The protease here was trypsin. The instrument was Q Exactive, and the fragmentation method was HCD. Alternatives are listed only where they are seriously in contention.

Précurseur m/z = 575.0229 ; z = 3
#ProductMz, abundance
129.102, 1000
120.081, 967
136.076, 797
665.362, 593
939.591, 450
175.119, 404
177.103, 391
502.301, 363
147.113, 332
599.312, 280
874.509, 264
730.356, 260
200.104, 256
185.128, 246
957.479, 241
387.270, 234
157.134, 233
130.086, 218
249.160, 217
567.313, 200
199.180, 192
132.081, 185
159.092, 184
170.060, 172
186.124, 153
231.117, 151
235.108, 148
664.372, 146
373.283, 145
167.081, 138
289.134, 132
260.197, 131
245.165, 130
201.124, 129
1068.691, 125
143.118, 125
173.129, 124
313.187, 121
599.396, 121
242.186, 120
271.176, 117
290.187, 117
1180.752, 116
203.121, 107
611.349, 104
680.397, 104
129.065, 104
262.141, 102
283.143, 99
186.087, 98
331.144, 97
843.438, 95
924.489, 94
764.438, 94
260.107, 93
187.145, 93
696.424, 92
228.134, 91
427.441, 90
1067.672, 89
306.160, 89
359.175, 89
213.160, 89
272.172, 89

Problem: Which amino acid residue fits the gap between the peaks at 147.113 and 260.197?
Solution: The difference is 113.084, which corresponds to leucine or isoleucine (L/I), residue mass 113.084.

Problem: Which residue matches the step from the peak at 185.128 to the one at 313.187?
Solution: The observed gap, 128.059, agrees with the residue mass of glutamine (Q), 128.059.

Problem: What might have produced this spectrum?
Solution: IAQMVIKPIEQVLIK, 99%

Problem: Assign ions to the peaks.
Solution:
- 129.102: y1-H2O
- 939.591: y8
- 147.113: y1
- 185.128: b2
- 157.134: a2
- 130.086: y1-NH3
- 373.283: y3
- 260.197: y2
- 313.187: b3
- 242.186: y2-H2O
- 1180.752: y10
- 187.145: y3^2
- 1067.672: y9

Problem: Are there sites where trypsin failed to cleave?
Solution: Missed sites: 0.

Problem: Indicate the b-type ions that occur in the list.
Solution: b2 and b3.

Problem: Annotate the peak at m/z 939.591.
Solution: m/z 939.591 is labelled y8, which refers to the last 8 residues (PIEQVLIK), charge 1+.

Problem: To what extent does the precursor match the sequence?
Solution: m/z calculated: 575.0232. Resulting error: -0.5 ppm.